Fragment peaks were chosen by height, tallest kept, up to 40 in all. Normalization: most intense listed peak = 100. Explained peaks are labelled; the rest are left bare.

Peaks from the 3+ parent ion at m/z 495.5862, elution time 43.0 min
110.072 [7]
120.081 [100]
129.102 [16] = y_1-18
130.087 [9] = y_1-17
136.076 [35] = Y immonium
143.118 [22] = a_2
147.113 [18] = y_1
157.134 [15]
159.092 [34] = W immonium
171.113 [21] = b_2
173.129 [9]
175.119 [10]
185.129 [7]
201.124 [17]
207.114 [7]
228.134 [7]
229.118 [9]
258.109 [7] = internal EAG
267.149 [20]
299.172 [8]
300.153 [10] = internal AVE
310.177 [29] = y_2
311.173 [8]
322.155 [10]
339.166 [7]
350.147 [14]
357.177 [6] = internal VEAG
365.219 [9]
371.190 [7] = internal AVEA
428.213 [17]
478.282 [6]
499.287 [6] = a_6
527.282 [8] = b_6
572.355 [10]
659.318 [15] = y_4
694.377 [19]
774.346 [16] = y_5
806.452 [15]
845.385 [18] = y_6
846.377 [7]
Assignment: VAVEAGIADYWYK
How sure: very high, 99%
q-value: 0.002
Residues whose order the peaks leave open: V1-A2, V3-G6, Y10-W11

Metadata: Protease for the digest: trypsin. Acquisition was done on Q Exactive.